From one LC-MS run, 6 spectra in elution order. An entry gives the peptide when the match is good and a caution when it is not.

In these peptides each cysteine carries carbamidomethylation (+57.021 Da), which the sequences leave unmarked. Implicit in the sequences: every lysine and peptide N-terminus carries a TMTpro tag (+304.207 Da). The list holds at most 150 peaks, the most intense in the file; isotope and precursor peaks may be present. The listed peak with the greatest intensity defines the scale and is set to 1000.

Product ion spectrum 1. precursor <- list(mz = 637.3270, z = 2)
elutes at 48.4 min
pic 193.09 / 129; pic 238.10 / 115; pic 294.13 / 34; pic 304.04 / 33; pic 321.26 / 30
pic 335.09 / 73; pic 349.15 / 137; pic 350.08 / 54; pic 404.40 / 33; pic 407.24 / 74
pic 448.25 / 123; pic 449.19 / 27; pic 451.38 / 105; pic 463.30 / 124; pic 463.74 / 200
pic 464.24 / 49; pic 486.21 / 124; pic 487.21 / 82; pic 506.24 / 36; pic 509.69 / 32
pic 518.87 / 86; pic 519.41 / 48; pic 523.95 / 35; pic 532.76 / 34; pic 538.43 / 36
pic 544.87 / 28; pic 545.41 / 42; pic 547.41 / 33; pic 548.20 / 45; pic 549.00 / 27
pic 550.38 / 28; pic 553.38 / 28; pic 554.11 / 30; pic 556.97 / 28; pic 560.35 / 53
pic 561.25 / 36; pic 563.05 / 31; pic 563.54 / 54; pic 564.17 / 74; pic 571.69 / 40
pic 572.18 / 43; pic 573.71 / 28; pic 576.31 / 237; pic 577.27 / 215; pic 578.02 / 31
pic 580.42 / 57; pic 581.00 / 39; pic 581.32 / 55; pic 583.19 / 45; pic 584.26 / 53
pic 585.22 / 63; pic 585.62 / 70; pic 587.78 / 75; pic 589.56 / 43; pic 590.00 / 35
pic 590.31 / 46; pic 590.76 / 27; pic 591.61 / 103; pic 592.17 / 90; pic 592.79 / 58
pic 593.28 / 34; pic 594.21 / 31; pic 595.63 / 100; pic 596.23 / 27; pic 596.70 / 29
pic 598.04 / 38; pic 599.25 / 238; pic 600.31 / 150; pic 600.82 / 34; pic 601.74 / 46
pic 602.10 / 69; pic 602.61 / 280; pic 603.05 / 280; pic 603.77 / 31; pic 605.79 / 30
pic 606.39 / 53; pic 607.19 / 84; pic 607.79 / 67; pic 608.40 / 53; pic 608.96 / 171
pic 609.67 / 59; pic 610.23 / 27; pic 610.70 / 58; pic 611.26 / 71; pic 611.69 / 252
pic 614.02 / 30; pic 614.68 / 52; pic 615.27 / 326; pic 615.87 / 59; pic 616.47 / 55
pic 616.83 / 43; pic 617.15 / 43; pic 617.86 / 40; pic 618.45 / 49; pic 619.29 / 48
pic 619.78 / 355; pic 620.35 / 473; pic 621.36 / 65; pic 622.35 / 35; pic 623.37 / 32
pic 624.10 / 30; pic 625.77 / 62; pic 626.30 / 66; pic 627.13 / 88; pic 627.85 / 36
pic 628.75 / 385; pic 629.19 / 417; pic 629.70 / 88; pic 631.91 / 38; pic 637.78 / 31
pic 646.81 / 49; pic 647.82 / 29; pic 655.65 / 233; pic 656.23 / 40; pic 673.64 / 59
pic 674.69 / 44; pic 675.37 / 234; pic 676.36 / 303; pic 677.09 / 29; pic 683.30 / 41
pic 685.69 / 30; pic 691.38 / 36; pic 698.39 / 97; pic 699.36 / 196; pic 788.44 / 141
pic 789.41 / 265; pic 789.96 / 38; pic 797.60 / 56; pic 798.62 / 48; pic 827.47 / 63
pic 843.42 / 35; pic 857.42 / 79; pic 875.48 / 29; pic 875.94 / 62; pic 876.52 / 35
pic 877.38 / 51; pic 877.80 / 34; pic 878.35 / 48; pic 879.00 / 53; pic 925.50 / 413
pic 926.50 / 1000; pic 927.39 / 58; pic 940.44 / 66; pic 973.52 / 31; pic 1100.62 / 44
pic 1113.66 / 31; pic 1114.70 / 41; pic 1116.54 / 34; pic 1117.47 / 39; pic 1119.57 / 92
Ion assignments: no assignments
Top hit: not identified

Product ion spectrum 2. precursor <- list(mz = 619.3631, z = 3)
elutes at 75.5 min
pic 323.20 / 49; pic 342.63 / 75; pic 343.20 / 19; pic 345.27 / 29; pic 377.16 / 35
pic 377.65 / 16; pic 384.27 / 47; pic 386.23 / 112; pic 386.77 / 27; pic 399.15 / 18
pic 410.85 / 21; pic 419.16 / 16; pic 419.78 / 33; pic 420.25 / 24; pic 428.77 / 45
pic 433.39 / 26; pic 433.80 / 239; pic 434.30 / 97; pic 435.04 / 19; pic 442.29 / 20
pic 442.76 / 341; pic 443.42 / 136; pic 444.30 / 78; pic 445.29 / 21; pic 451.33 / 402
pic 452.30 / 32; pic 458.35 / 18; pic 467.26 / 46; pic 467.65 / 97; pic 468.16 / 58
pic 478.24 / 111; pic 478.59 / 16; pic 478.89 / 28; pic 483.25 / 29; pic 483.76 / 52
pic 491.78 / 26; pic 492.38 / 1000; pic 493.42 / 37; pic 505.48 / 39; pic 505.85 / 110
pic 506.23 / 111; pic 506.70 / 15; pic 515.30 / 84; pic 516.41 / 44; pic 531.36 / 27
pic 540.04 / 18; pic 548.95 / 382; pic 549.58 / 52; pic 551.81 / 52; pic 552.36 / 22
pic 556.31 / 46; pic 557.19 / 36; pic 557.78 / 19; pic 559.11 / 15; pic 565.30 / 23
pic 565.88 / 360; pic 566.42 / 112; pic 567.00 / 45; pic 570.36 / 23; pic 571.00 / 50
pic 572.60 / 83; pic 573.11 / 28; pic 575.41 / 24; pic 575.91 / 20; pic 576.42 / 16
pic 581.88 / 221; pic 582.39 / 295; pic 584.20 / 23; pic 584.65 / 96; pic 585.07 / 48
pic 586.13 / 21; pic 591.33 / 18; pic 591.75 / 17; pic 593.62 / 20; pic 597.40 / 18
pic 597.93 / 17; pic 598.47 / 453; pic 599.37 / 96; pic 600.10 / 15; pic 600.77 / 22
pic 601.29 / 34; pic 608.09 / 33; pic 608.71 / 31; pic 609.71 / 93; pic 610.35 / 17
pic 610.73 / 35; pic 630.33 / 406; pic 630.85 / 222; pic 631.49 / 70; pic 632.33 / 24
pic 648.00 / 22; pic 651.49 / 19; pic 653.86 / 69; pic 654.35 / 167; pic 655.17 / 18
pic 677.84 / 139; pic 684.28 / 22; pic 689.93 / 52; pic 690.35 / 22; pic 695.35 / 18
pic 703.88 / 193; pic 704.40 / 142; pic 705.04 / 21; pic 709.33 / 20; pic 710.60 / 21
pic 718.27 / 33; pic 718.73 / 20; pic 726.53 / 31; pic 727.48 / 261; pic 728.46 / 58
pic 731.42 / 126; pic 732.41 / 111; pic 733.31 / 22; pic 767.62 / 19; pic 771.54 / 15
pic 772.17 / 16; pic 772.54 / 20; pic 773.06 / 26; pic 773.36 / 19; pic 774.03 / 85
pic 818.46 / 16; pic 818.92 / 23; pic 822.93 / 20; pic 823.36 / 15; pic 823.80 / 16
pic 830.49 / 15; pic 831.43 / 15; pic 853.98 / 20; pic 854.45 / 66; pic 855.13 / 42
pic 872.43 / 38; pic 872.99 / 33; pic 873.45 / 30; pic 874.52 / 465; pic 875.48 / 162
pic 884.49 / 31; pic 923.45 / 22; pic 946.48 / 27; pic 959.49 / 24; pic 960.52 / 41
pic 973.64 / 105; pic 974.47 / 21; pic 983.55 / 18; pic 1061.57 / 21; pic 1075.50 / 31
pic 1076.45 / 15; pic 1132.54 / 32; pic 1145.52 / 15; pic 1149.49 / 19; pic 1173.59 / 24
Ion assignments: no assignments
Top hit: none found

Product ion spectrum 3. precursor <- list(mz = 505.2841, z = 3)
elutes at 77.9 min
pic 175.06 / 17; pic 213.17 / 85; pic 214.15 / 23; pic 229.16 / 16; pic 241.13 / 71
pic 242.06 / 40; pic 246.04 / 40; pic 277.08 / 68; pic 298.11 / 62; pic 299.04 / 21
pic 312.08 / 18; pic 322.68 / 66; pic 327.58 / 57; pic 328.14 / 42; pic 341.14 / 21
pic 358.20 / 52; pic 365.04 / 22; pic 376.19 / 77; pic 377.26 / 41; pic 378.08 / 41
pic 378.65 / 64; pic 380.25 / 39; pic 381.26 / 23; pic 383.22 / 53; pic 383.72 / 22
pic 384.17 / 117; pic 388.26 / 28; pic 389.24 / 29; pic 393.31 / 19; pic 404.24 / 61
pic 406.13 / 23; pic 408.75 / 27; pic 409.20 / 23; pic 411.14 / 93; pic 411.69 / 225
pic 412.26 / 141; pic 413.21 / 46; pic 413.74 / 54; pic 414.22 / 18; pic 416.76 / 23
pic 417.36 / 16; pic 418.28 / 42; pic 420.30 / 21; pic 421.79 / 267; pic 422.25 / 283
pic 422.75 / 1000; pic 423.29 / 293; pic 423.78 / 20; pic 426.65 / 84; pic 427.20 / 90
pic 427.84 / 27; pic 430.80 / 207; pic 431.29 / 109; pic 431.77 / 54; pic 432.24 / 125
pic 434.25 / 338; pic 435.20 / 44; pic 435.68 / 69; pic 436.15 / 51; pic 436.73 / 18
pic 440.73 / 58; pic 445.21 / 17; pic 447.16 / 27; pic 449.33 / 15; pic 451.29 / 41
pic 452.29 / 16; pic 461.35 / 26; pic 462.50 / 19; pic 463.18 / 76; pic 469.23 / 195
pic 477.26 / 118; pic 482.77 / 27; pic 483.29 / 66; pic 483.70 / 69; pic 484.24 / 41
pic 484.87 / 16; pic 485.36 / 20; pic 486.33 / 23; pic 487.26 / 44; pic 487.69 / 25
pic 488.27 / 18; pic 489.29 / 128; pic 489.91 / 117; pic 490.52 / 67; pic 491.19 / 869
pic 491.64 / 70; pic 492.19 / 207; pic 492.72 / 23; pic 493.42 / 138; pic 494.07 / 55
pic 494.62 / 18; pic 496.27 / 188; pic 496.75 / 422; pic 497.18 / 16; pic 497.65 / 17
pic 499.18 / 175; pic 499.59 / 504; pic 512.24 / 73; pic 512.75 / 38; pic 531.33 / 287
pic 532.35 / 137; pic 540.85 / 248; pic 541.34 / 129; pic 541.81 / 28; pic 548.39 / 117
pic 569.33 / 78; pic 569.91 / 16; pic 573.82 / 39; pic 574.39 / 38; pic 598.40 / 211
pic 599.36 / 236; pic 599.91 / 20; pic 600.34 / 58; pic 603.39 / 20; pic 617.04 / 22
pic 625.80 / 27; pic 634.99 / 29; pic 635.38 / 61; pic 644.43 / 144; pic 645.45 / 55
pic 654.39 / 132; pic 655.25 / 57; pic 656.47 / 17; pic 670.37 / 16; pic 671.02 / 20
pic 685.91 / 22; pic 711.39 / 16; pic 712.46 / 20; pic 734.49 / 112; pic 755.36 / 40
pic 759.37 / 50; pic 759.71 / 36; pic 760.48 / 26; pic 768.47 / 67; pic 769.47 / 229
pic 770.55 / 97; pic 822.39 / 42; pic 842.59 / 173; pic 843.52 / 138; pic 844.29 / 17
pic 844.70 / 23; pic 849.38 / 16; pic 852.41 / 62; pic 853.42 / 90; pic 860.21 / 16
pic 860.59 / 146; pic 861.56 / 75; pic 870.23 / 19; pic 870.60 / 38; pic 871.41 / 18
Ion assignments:
  491.19 y5
  499.59 prec-H2O^3
  434.25 y4
  531.33 b2
  421.79 b5-H2O^2
  540.85 b7^2
  430.80 b5^2
  860.59 b5
  644.43 b3
  532.35 b2 isotope
  654.39 y6
  861.56 b5 isotope
  655.25 y6 isotope
  645.45 b3 isotope
  759.37 b4
  435.20 y4 isotope
  418.28 b1
  755.36 y7
Top hit: IIIDTYGGMAR
Confidence: 0.99
Lower-ranked matches: none in contention
PTMs: only the fixed ones; Calculated monoisotopic mass: 1512.8295 Da; Precursor error: +0.6 ppm

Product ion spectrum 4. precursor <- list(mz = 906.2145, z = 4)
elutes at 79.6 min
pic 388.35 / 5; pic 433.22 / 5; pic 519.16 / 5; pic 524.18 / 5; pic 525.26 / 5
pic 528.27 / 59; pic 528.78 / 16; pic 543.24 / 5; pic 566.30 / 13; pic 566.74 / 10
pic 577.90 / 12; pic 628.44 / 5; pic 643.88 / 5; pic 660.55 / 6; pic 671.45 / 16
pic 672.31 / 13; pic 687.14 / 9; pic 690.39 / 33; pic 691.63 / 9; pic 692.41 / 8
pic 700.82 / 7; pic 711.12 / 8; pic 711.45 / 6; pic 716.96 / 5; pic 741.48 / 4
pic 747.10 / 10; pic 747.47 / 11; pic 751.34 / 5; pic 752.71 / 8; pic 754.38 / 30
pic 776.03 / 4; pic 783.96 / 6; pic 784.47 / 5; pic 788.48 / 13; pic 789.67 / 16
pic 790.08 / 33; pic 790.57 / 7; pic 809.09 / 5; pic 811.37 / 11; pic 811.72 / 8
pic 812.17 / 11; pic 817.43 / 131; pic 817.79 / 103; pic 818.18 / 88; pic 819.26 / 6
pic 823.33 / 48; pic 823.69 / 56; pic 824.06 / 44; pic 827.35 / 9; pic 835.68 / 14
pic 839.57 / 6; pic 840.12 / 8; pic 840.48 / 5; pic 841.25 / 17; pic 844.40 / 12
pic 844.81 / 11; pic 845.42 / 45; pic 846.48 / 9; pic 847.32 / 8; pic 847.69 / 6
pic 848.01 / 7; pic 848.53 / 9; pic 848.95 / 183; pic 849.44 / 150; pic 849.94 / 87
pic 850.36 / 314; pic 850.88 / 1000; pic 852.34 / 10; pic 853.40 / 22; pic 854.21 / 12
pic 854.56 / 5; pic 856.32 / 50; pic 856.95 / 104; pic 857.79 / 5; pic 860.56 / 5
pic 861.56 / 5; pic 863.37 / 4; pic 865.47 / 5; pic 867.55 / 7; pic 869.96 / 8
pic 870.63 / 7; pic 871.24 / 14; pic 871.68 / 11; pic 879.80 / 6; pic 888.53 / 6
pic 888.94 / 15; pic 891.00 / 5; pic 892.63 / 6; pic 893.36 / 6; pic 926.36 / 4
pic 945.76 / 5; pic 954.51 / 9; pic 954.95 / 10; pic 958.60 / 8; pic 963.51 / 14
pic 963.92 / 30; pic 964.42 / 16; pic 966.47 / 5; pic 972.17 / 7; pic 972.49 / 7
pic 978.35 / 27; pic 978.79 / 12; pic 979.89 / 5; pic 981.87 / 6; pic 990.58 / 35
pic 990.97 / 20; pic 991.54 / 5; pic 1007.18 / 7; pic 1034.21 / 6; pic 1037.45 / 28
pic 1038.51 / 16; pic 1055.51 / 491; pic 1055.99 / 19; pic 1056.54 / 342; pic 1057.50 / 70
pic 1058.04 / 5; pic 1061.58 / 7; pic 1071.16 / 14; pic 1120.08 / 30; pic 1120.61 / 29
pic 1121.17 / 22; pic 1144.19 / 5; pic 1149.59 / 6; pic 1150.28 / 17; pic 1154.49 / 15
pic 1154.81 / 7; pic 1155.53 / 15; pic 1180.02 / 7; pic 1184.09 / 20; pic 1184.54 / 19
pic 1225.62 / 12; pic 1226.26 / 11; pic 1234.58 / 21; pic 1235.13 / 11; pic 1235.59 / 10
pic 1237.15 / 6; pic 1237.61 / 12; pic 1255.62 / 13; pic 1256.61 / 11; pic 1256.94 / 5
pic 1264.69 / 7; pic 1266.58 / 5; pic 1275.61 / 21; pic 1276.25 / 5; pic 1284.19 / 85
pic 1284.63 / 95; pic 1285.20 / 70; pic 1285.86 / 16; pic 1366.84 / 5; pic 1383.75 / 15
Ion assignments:
  1055.51 y8
  848.95 b10^2
  1284.63 b18^2
  845.42 y6
  990.58 b13^2
  690.39 b4
  1120.08 b15^2
  963.92 y16^2
  1037.45 y8-H2O
  978.35 y22^3
  1234.58 b17^2
  1038.51 y8-H2O isotope
  846.48 y6 isotope
Top hit: QIGSPCTTDKPGECVQTVPLGTYYWR
Confidence: 0.90
Lower-ranked matches: none in contention
PTMs: only the fixed ones; Calculated monoisotopic mass: 3620.8253 Da; Precursor error: +1.0 ppm

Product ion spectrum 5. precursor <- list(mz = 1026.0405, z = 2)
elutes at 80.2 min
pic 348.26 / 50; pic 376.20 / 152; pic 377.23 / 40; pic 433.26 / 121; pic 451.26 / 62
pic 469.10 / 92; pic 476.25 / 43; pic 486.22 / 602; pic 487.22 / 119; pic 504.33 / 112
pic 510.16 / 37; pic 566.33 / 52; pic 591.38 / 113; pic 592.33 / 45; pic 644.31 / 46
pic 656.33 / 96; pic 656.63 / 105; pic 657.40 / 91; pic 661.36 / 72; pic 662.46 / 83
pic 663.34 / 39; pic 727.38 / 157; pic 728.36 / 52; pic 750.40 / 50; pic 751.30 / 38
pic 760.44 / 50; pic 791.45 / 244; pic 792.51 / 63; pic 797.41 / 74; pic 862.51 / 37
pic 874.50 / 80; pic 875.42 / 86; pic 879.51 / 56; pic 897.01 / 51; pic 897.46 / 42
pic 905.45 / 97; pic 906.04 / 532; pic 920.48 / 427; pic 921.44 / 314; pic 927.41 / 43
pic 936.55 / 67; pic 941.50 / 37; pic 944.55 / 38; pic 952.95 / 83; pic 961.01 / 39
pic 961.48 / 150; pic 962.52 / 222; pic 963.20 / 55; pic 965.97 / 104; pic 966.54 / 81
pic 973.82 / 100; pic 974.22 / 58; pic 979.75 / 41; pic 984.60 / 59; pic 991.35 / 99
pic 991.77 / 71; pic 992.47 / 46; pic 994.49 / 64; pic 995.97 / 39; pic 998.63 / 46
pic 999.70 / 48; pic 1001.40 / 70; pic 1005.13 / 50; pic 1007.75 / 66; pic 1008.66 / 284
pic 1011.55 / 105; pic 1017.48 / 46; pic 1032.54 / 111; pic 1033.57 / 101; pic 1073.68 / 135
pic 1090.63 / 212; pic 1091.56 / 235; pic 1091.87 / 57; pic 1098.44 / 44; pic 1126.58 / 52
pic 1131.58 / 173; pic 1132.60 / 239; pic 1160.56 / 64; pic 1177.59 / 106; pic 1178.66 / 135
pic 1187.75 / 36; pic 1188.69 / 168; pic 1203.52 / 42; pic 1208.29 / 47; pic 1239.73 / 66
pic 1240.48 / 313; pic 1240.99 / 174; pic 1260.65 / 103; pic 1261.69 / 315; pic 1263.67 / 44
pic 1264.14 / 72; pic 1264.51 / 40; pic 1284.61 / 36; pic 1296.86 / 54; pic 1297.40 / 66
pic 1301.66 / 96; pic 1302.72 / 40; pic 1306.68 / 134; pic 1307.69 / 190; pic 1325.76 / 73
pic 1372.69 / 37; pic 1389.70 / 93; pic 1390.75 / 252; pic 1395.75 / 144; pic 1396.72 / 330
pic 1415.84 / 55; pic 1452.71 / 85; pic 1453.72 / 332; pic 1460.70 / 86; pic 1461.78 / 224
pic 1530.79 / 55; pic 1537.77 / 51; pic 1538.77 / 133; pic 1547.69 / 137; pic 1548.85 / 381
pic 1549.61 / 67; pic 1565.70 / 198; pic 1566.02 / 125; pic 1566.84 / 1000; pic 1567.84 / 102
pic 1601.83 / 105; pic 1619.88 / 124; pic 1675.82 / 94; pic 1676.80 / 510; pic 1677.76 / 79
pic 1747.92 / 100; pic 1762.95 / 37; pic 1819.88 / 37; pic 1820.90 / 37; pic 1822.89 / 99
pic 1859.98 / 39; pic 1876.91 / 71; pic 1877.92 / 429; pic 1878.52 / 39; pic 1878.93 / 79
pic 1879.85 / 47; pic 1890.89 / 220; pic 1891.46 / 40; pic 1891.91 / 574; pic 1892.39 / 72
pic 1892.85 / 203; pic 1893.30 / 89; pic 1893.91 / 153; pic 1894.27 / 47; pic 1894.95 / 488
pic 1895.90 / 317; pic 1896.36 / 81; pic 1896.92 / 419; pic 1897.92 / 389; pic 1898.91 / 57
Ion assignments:
  486.22 y4
  920.48 b7
  921.44 b7 isotope
  791.45 b6
  1090.63 b9
  1565.70 b14
  1131.58 y11
  727.38 y7
  376.20 b1
  961.48 y9
  1395.75 b12
  1547.69 y15
  1306.68 b11-H2O
  433.26 b2
  487.22 y4 isotope
  591.38 b4
  504.33 b3
  1032.54 y10
  1177.59 b10
  1601.83 y16-NH3
  1260.65 y12
  656.33 y6
  1675.82 y17
  1389.70 y13
  1460.70 y14
  1452.71 b13
  662.46 b5
  874.50 y8
  1876.91 b17
  1001.40 b8-H2O
  792.51 b6 isotope
  1530.79 y15-NH3
  728.36 y7 isotope
  566.33 y11^2
  348.26 a1
  644.31 b5-H2O
  592.33 b4 isotope
  476.25 a3
  377.23 b1 isotope
  663.34 b5 isotope
  944.55 y9-NH3
  1372.69 y13-NH3
Top hit: AGASAEEVASFAGIPVDR
Confidence: 0.99
Lower-ranked matches: none in contention
PTMs: only the fixed ones; Calculated monoisotopic mass: 2050.0656 Da; Precursor error: +0.4 ppm

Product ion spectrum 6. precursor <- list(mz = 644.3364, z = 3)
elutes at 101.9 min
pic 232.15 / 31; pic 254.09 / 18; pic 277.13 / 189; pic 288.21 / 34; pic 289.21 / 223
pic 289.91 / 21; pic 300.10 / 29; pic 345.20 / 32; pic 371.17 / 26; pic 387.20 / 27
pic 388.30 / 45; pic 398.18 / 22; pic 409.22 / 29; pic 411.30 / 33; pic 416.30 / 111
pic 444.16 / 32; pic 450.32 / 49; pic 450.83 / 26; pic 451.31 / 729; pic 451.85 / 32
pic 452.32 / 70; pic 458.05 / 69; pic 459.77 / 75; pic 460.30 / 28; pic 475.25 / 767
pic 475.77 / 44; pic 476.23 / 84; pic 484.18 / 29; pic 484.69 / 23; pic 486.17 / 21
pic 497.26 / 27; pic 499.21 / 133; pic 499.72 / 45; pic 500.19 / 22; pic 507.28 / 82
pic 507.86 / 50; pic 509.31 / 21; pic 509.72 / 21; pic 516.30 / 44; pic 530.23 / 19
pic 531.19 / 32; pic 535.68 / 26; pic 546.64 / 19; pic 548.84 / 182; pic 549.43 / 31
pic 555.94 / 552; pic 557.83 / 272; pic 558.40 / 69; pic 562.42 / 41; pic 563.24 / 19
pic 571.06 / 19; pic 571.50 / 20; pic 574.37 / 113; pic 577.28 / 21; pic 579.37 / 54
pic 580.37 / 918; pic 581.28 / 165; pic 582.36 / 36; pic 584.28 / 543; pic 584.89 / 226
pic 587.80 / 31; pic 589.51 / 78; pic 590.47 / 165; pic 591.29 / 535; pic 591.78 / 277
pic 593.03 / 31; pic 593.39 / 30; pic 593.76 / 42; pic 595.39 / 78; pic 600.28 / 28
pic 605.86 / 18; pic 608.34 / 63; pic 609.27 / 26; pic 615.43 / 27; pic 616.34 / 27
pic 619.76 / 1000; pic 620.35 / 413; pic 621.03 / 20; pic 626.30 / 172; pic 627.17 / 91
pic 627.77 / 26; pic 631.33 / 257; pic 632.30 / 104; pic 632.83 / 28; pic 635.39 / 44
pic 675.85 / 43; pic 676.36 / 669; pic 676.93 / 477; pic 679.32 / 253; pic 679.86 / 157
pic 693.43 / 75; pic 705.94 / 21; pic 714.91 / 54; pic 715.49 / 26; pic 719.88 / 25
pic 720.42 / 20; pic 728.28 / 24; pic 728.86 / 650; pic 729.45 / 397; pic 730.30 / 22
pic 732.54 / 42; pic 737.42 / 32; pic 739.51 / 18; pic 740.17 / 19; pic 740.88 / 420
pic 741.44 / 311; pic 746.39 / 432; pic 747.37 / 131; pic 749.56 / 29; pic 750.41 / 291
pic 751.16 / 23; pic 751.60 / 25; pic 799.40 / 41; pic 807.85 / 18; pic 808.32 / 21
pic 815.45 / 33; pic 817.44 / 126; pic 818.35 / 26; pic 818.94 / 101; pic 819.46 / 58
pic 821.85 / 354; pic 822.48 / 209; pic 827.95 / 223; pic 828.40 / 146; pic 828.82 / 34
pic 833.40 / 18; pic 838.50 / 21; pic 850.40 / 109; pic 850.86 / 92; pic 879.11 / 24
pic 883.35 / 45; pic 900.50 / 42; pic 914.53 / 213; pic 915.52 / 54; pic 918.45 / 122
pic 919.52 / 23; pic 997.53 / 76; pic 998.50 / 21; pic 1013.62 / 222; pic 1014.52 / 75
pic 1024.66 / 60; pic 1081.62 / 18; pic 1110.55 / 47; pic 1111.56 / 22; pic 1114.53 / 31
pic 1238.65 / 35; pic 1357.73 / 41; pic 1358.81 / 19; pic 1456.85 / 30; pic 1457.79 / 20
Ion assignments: no assignments
Top hit: not identified

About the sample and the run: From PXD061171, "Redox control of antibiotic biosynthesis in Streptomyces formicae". The analysed material came from Streptomyces formicae. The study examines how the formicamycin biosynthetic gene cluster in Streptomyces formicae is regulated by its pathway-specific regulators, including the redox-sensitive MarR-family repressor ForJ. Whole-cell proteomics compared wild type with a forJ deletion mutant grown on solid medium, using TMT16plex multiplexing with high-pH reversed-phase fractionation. Sample details: material: whole-cell biomass; medium: SFM agar; time: 5 days growth. The peptides come from proteins digested with trypsin. Tandem mass spectra were obtained on Orbitrap Eclipse by means of CID fragmentation. Expect fragment mass errors of up to 0.5 m/z.